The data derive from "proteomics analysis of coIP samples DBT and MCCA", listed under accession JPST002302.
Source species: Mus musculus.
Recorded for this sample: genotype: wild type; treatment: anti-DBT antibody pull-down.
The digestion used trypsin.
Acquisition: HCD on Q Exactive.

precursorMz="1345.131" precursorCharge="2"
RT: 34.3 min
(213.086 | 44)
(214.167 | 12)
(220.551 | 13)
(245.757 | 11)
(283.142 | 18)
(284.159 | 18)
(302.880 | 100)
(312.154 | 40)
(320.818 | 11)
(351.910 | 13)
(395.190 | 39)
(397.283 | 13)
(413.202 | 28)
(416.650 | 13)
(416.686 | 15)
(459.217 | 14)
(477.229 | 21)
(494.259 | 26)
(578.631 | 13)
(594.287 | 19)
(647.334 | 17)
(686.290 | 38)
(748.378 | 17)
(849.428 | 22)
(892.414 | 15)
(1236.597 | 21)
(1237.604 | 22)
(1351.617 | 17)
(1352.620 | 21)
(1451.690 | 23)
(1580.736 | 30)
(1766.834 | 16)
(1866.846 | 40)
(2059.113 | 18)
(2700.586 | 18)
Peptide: YFPDVTVTWEVDGTTQ(+0.98)TTGIENSK - 0.80
Annotated peaks:
477.229 y4
647.334 y6
748.378 y7
849.428 y8
1237.604 y12
1352.620 y13
1451.690 y14
1580.736 y15
1766.834 y16
459.217 y4-H2O
283.142 a2
312.154 internal-PDV
413.202 internal-PDVT